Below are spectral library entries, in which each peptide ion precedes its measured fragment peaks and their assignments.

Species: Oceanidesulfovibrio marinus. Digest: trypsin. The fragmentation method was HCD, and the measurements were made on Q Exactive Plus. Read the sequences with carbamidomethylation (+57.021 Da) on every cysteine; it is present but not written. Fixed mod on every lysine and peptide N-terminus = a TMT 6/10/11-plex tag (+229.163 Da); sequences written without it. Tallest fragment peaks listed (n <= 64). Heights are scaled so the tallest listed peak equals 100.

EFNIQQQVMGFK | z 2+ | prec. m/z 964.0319
<pre>
1. (230.170 100) = cleaved tag
2. (376.275 85) = y1
3. (580.365 74) = y3
4. (955.518 63) = prec-NH3^2+
5. (359.212 62) = b1
6. (620.323 62) = b3
7. (711.405 62) = y4
8. (733.407 47) = b4
9. (861.466 34) = b5
10. (810.473 31) = y5
11. (506.280 31) = b2
12. (1194.649 30) = y8
13. (1770.928 29)
14. (1117.583 27) = b7
15. (1216.652 25) = b8
16. (796.549 25)
17. (523.344 23) = y2
18. (938.534 23) = y6
19. (1066.590 22) = y7
20. (989.524 22) = b6
21. (705.413 22) = a4
22. (107.167 19)
23. (107.112 18)
24. (697.480 18)
25. (331.217 18) = a1
26. (1156.603 18)
27. (1347.693 16) = b9
28. (1769.924 16)
29. (227.102 15)
30. (1049.555 13) = y7-NH3
31. (1150.588 12)
32. (955.025 12) = prec-H2O^2+
33. (107.172 12)
34. (578.806 12)
35. (107.116 12)
36. (688.847 11)
37. (1568.846 11) = y11
38. (1768.922 11)
39. (886.479 11)
40. (340.186 10)
41. (1307.731 10) = y9
42. (107.223 9)
43. (626.444 9)
44. (1177.624 9) = y8-NH3
45. (478.285 8) = a2
46. (1404.717 8) = b10
47. (1422.782 8) = y10 iso1
48. (1552.785 7) = b11 iso1
49. (248.180 7)
50. (566.794 7)
51. (1551.786 7) = b11
52. (1421.781 7) = y10
53. (575.799 7)
54. (136.076 7)
55. (443.744 7)
56. (513.359 7)
57. (175.156 6)
58. (387.200 6)
59. (592.328 6) = a3
60. (199.107 6)
61. (921.508 6) = y6-NH3
62. (525.274 6)
63. (240.999 6)
64. (107.227 6)
</pre>
Probability: 99%

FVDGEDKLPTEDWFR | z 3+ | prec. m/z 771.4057
<pre>
1. (288.202 100)
2. (508.266 45) = y3
3. (230.170 38) = cleaved tag
4. (175.119 37) = y1
5. (710.893 34) = y9^2+
6. (902.971 33) = b12^2+
7. (1254.627 32)
8. (591.333 31) = b3
9. (1078.542 27)
10. (861.437 23) = y12^2+
11. (681.887 22) = b8^2+
12. (377.238 22) = b1
13. (1078.038 19)
14. (892.424 16) = b6
15. (950.437 13) = y7
16. (625.344 13) = b7^2+
17. (1077.539 12)
18. (159.091 11) = immonium W
19. (1253.625 10)
20. (403.230 10)
21. (1139.603 8)
22. (623.293 7) = y4
23. (667.887 7)
24. (349.243 7) = a1
25. (845.457 7) = b11^2+
26. (669.343 6)
27. (120.081 6) = immonium F
28. (476.306 6) = b2
29. (765.402 6) = prec-H2O^3+
30. (968.489 6) = y14^2+
31. (1069.531 6)
32. (854.467 6)
33. (158.092 6) = y1-NH3
34. (1042.025 5)
35. (768.405 5) = y10^2+
36. (741.385 5)
37. (305.159 5) = y2-NH3
38. (1386.708 5)
39. (910.493 5)
40. (1165.591 5)
41. (1384.711 4)
42. (1383.694 4)
43. (740.377 4)
44. (853.466 4)
45. (443.178 4) = int PTED
46. (1385.697 4)
47. (918.951 4) = y13^2+
48. (540.301 4)
49. (176.159 4)
50. (996.011 3) = b13^2+
51. (1063.523 3) = y8
52. (192.846 3)
53. (777.394 3) = b5
54. (756.728 3)
55. (1138.593 3)
56. (902.475 3)
57. (873.484 3)
58. (192.858 3)
59. (1164.589 3)
60. (1002.526 3)
61. (688.364 3)
62. (1056.048 3)
63. (1069.031 3)
64. (762.411 2)
</pre>
Probability: 99%